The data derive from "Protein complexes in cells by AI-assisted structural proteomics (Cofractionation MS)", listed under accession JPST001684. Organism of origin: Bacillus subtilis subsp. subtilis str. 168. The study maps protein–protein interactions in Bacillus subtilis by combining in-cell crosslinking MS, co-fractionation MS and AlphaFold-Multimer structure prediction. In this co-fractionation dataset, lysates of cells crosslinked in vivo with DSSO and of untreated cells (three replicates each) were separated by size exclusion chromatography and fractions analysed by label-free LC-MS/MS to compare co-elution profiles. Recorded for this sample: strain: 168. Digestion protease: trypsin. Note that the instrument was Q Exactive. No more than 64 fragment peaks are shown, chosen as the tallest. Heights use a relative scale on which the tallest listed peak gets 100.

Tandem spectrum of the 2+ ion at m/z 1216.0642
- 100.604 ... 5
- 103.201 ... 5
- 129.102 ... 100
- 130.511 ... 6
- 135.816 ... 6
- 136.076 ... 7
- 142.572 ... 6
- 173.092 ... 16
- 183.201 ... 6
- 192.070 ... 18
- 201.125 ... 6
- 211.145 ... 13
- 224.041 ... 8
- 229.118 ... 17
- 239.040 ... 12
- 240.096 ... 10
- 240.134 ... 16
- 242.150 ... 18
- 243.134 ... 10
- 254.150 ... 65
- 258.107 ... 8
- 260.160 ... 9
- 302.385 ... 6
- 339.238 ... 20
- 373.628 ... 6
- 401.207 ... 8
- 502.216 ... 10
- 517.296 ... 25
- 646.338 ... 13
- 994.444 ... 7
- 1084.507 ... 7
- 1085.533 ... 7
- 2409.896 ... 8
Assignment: ATVEPLKDDDFYFEDEKEQI, probability 90%
Modified residues: none
Molecular formula: C109H159N23O40
Monoisotopic mass: 2430.1115 Da
Precursor error: +1.0 ppm
Bond coverage: 6 of 19
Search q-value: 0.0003
Protein: Ribonucleoside-diphosphate reductase subunit beta (nrdF, P50621)
Location: 310-329
Precursor neutral mass: 2430.114 Da
Fragment ions: 136.076 imm Y, 173.092 b2, 242.150 y2-H2O, 243.134 y2-NH3, 254.150 b3-H2O, 260.160 y2, 339.238 internal PLK, 401.207 b4, 502.216 internal EDEK, 517.296 y4, 646.338 y5, 1084.507 b10